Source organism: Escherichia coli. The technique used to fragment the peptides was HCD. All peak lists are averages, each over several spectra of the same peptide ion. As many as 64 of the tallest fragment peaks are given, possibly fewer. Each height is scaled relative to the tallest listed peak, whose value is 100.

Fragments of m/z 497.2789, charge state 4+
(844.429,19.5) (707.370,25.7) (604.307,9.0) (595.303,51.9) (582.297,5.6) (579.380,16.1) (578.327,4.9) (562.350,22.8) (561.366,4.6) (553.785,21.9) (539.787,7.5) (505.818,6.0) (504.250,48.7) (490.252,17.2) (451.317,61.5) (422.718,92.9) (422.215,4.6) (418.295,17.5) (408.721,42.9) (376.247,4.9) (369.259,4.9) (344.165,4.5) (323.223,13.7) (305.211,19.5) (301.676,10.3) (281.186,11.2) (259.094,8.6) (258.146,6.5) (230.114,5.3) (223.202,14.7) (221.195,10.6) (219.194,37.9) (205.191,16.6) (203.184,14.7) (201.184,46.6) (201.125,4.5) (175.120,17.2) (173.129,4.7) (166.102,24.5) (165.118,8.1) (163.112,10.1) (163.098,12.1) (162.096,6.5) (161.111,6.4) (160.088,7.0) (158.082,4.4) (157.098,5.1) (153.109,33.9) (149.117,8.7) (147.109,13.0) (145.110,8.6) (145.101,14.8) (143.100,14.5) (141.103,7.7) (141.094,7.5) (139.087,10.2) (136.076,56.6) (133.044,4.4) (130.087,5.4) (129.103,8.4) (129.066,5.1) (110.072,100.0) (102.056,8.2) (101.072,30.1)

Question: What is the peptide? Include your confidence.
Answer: (+304.21)-IC(+57.02)EHYVTVTQK(+304.21)
Confidence: confident

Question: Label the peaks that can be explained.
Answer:
y1 451.317
y2 579.380
b1 418.295
b2 578.327
b3 707.370
b4 844.429
b4(2+) 422.718
b5(2+) 504.250
b6(2+) 553.785
b7(2+) 604.307
y2-18 561.366
y2-17 562.350
b7-18(2+) 595.303
internal VT-28 173.129
internal VT 201.125
internal TQ 230.114
imm(Q) 101.072
imm(E) 102.056
imm(H) 110.072
imm(C(cam)) 133.044
imm(Y) 136.076
whole tag 305.211

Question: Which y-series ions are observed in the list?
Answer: y1 and y2.

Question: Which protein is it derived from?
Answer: 2-dehydro-3-deoxyphosphooctonate aldolase (kdsA, P0A715), residues 37 to 47.

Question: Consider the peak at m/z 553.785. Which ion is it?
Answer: The signal at m/z 553.785 corresponds to b6(2+), namely the first 6 residues (ICEHYV), charge 2+.

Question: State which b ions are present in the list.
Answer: b1, b2, b3, b4, b5, b6 and b7.